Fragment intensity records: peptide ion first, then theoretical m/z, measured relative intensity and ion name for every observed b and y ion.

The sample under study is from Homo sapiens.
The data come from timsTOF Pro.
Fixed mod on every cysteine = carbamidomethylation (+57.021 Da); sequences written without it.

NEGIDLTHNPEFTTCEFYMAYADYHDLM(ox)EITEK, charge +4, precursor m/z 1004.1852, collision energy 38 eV
[244.093, 0.364] "b_2"
[301.114, 0.222] "b_3"
[377.203, 0.295] "y_3"
[414.198, 0.830] "b_4"
[497.733, 0.517] "b_9^2"
[610.781, 0.216] "b_11^2"
[642.309, 0.409] "b_6"
[684.315, 0.898] "b_12^2"
[734.839, 0.562] "b_13^2"
[740.835, 0.364] "y_12^2"
[822.367, 1.000] "y_13^2"
[857.885, 0.585] "y_14^2"
[923.405, 0.727] "y_15^2"
[929.899, 0.341] "b_16^2"
[994.459, 0.125] "b_9"
[1003.433, 0.517] "b_17^2"
[1004.937, 0.562] "y_16^2"
[1078.471, 0.625] "y_17^2"
[1186.004, 0.670] "b_20^2"
[1220.554, 0.125] "b_11"
[1223.008, 0.392] "y_19^2"
[1367.623, 0.386] "b_12"

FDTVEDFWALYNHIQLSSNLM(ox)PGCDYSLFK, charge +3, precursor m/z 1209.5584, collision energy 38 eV
[294.181, 0.761] "y_2"
[494.297, 0.734] "y_4"
[592.261, 0.468] "b_5"
[707.288, 0.862] "b_6"
[854.357, 0.559] "b_7"
[996.978, 1.000] "b_16^2"
[1040.436, 0.449] "b_8"
[1086.492, 0.954] "y_9"
[1111.473, 0.697] "b_9"
[1202.059, 0.963] "y_20^2"
[1271.091, 0.349] "b_21^2"
[1346.612, 0.101] "y_11"

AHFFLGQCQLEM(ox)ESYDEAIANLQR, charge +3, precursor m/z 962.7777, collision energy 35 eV
[303.178, 0.477] "y_2"
[416.262, 0.351] "y_3"
[503.240, 0.287] "b_4"
[530.305, 0.701] "y_4"
[545.250, 0.655] "b_9^2"
[601.342, 1.000] "y_5"
[616.324, 0.241] "b_5"
[666.314, 0.851] "b_11^2"
[714.426, 0.247] "y_6"
[739.831, 0.540] "b_12^2"
[785.463, 0.816] "y_7"
[804.353, 0.712] "b_13^2"
[842.878, 0.874] "y_14^2"
[847.869, 0.391] "b_14^2"
[899.420, 0.632] "y_15^2"
[914.505, 0.316] "y_8"
[929.400, 0.333] "b_15^2"
[961.435, 0.339] "b_8"
[963.449, 0.845] "y_16^2"
[986.914, 0.477] "b_16^2"
[1029.532, 0.362] "y_9"
[1043.464, 0.351] "y_17^2"
[1051.435, 0.489] "b_17^2"
[1086.954, 0.512] "b_18^2"
[1089.493, 0.236] "b_9"
[1143.496, 0.960] "b_19^2"
[1179.014, 0.402] "b_20^2"
[1192.547, 0.431] "y_20^2"
[1192.596, 0.115] "y_10"
[1236.036, 0.672] "b_21^2"
[1279.628, 0.230] "y_11"
[1292.578, 0.569] "b_22^2"
[1331.620, 0.339] "b_11"
[1356.607, 0.535] "b_23^2"
[1408.670, 0.115] "y_12"

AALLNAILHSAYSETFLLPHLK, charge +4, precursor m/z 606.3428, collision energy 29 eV
[397.256, 0.675] "y_3"
[494.309, 1.000] "y_4"
[502.798, 0.944] "b_10^2"
[554.330, 0.302] "b_6"
[607.393, 0.468] "y_5"
[720.477, 0.524] "y_6"
[867.545, 0.659] "y_7"
[968.593, 0.746] "y_8"
[970.536, 0.563] "y_17^2"
[1004.589, 0.778] "b_10"
[1238.689, 0.206] "b_12"

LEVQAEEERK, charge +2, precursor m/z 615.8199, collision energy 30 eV
[243.134, 0.953] "b_2"
[342.202, 0.504] "b_3"
[432.257, 0.680] "y_3"
[470.261, 0.348] "b_4"
[541.298, 0.262] "b_5"
[561.299, 0.473] "y_4"
[670.341, 0.293] "b_6"
[690.342, 0.246] "y_5"
[761.379, 1.000] "y_6"
[799.383, 0.254] "b_7"
[889.437, 0.266] "y_7"
[928.426, 0.234] "b_8"
[988.506, 0.305] "y_8"
[1117.548, 0.180] "y_9"

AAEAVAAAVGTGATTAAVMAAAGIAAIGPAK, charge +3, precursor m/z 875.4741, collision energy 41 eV
[272.124, 0.256] "b_3"
[315.203, 0.350] "y_3"
[343.161, 0.407] "b_4"
[372.224, 0.435] "y_4"
[442.230, 1.000] "b_5"
[485.308, 0.268] "y_5"
[513.267, 0.429] "b_6"
[556.345, 0.375] "y_6"
[584.304, 0.864] "b_7"
[627.382, 0.442] "y_7"
[655.341, 0.158] "b_8"
[740.466, 0.540] "y_8"
[754.409, 0.401] "b_9"
[797.488, 0.994] "y_9"
[811.431, 0.227] "b_10"
[828.461, 0.173] "y_19^2"
[868.525, 0.177] "y_10"
[912.479, 0.088] "b_11"
[936.006, 0.164] "y_22^2"
[939.562, 0.347] "y_11"
[969.500, 0.249] "b_12"
[985.541, 0.224] "y_23^2"
[1010.599, 0.309] "y_12"
[1040.537, 0.196] "b_13"
[1141.585, 0.155] "b_14"
[1141.630, 0.426] "y_27^2"
[1141.640, 0.183] "y_13"
[1240.708, 0.028] "y_14"
[1242.632, 0.202] "b_15"
[1311.745, 0.028] "y_15"

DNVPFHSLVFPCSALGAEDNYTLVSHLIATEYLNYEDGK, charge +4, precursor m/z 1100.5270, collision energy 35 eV
[319.161, 0.563] "y_3"
[329.146, 0.133] "b_3"
[578.793, 0.829] "b_10^2"
[616.278, 0.569] "y_10^2"
[651.796, 0.768] "y_11^2"
[725.310, 0.597] "y_6"
[750.851, 0.713] "b_13^2"
[786.369, 0.315] "b_14^2"
[838.394, 0.376] "y_7"
[842.911, 0.928] "b_15^2"
[871.422, 0.724] "b_16^2"
[906.941, 0.304] "b_17^2"
[926.460, 0.425] "y_16^2"
[971.462, 0.458] "b_18^2"
[1001.457, 0.188] "y_8"
[1009.510, 0.276] "b_9"
[1033.526, 0.354] "y_18^2"
[1156.579, 0.376] "b_10"
[1229.592, 0.597] "y_21^2"
[1274.594, 1.000] "b_23^2"
[1358.143, 0.398] "y_24^2"
[1493.719, 0.475] "y_27^2"
[1573.735, 0.066] "y_28^2"

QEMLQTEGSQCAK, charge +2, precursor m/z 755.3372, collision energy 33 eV
[258.108, 0.067] "b_2"
[378.181, 0.480] "y_3"
[389.149, 1.000] "b_3"
[593.271, 0.393] "y_5"
[650.293, 0.660] "y_6"
[779.335, 0.407] "y_7"
[860.382, 0.227] "b_7"
[880.383, 0.267] "y_8"
[1008.441, 0.293] "y_9"